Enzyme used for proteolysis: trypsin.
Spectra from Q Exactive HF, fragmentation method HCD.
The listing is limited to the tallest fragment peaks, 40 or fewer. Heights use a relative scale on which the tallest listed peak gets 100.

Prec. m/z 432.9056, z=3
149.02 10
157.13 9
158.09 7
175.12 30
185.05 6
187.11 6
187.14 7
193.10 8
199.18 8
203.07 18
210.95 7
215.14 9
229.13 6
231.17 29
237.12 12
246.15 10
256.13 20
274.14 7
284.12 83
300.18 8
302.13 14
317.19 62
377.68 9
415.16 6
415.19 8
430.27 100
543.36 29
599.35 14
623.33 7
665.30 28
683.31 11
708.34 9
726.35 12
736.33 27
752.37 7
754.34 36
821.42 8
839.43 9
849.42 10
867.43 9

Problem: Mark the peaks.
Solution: y1-NH3 = 158.09, y1 = 175.12, y2-NH3 = 229.13, y2 = 246.15, internal-PGE = 284.12, y3 = 317.19, b8 2+ = 377.68, y4 = 430.27, y5 = 543.36, b7-H2O = 665.30, b7 = 683.31, a8 = 726.35, b8-H2O = 736.33, b8 = 754.34, a9 = 839.43, b9-H2O = 849.42, b9 = 867.43

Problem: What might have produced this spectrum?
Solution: EGRPGEGAILAAR - 99%

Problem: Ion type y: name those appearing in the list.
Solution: y1, y2, y3, y4 and y5.

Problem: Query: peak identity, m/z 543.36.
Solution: Ion y5 is the peak at m/z 543.36: the last 5 residues (ILAAR), charge 1+.